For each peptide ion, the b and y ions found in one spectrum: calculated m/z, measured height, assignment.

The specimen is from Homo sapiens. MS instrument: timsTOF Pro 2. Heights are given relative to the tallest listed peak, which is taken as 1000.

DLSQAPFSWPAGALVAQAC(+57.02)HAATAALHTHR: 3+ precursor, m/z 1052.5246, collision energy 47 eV
```
316.150  500 b3
444.209  731 b4
515.246  788 b5
612.299  953 b6
663.369  321 y5
673.331  542 y12^2
734.406  288 y6
759.367  198 b7
846.399  208 b8
906.490  500 y8
1032.479  278 b9
1062.548  679 y21^2
1155.587  1000 y22^2
1199.103  727 y23^2
1200.568  377 b11
1321.164  387 y25^2
1356.682  113 y26^2
1416.691  382 y13
```

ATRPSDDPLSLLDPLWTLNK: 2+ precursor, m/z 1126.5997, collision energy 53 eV
```
475.287  585 y4
628.305  467 b6
661.367  322 y5
743.332  572 b7
871.504  790 y7
953.469  138 b9
986.531  263 y8
1099.615  441 y9
1153.585  1000 b11
1266.669  862 b12
1381.696  678 b13
1509.868  335 y13
```

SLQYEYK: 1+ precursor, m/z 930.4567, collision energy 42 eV
```
329.182  883 b3
439.219  867 y3
492.245  609 b4
602.282  648 y4
621.288  461 b5
730.341  1000 y5
784.351  969 b6
```

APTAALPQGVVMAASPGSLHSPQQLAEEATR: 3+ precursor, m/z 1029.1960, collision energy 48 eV
```
341.182  136 b4
412.219  825 b5
525.303  1000 b6
571.794  667 y10^2
605.289  593 y5
622.356  627 b7
676.326  864 y6
683.839  576 y12^2
750.414  356 b8
783.897  542 y14^2
789.410  525 y7
906.504  124 b10
975.487  491 y19^2
1041.008  559 y20^2
1090.542  604 y21^2
1136.613  785 b12
1142.580  384 y10
1168.587  537 y23^2
1229.612  378 y11
1281.142  542 y25^2
1337.684  209 y26^2
1366.671  181 y12
```

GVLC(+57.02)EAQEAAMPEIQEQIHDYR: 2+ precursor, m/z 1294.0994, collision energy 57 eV
```
559.254  411 b5
590.268  234 y4
630.292  489 b6
887.393  461 b8
958.430  426 b9
1029.467  575 b10
1160.507  1000 b11
```

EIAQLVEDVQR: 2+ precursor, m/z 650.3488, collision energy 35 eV
```
402.246  627 y3
517.273  552 y4
555.314  433 b5
646.315  440 y5
654.382  1000 b6
745.384  731 y6
858.468  709 y7
986.527  485 y8
1057.564  634 y9
```

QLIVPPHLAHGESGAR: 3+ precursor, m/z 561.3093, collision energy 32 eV
```
242.150  408 b2
355.234  543 b3
357.170  417 y7^2
517.760  612 y10^2
519.252  330 y5
566.286  1000 y11^2
576.274  670 y6
614.813  888 y12^2
713.333  417 y7
784.370  646 y8
897.454  413 y9
1034.513  228 y10
1131.565  456 y11
```

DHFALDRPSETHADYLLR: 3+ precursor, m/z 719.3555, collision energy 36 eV
```
253.093  846 b2
400.162  453 b3
401.287  360 y3
471.199  230 b4
564.350  262 y4
651.328  468 y11^2
679.377  198 y5
729.378  384 y12^2
750.414  355 y6
786.892  422 y13^2
843.434  346 y14^2
878.390  294 b15^2
878.952  1000 y15^2
887.473  195 y7
952.464  436 b8
952.487  863 y16^2
988.521  209 y8
1168.538  195 b10
1269.586  122 b11
```

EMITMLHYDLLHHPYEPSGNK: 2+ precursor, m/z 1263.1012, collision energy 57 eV
```
374.174  515 b3
475.222  721 b4
502.262  81 y5
891.421  1000 y8
1019.469  640 b8
1028.480  375 y9
1134.496  559 b9
1247.580  662 b10
1634.782  154 b13
```